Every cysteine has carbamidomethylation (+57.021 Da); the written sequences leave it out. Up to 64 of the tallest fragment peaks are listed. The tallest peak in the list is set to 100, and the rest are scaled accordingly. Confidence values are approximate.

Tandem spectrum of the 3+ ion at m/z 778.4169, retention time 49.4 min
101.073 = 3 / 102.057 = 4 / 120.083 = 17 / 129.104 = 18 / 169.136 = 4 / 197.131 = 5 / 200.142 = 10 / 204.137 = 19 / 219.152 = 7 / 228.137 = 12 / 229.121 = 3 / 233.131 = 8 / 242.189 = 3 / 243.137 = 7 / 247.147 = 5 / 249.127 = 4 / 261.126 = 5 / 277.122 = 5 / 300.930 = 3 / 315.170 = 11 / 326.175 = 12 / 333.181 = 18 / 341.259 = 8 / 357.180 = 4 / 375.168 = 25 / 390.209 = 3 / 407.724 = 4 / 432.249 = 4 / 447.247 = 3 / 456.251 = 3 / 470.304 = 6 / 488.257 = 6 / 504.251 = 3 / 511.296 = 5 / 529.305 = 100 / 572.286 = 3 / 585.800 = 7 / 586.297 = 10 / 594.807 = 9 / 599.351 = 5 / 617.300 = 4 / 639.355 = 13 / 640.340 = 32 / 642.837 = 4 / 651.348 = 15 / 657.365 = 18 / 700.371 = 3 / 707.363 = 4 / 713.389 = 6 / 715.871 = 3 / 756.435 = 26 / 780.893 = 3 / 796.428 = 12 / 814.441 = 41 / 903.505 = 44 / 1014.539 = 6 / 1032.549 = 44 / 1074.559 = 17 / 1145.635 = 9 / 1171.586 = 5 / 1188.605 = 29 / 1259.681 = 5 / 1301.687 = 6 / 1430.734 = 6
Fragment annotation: y2 +GK 204.137, y3 +E 333.181, y4 +V 432.249, y5 +P 529.305, y6 +Q 657.365, y7 +V 756.435, y8 +F 903.505, y9 +E 1032.549, y10 +I 1145.635, y11 +N 1259.681, b2 +KL 242.189, b3 +V 341.259, b4 +E 470.304, b5 +E 599.351, b6 +N 713.389, b7 +T 814.441, b7++ 407.724, b8++ +P 456.251, b9 +Y 1074.559, b10 +N 1188.605, b10++ 594.807, b11 +I 1301.687, b11++ 651.348, b12 +E 1430.734, b12++ 715.871, y1-H2O 129.104, y3-H2O 315.170, y5-H2O 511.296, y6-H2O 639.355, y6-NH3 640.340, y9-H2O 1014.539, b7-H2O 796.428, b8-H2O++ 447.247, b10-NH3 1171.586, b10-H2O++ 585.800, b10-NH3++ 586.297, b11-NH3++ 642.837, b12-NH3++ 707.363, b13-NH3++ 780.893, int. PV-CO 169.136, int. PV 197.131, int. NI-CO 200.142, int. FV-CO 219.152, int. NI 228.137, int. VE 229.121, int. PY-CO 233.131, int. IE 243.137, int. FV 247.147, int. EF-CO 249.127, int. PY 261.126, int. EF 277.122, int. PVE 326.175, int. NIE 357.180, int. IEF 390.209, int. PYNI 488.257, int. NIEF 504.251, int. PYNIE 617.300, Q immonium 101.073, E immonium 102.057, F immonium 120.083
Assignment: KLVEENTPYNIEFVQPVEGK
Posterior probability: 99%
Mods: none | Chemical formula: C106H165N25O34 | Error: +14.5 ppm | Bond coverage: 17 of 19 | Observed mass: 2332.229 Da

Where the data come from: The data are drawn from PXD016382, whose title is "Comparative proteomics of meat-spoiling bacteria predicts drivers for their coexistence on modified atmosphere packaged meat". Sample conditions: material: bacterial cells; medium: meat simulation medium; time: exponential growth phase. Proteins were cut into peptides with trypsin. Mass spectrometer: Q Exactive HF-X. Fragmentation method: HCD.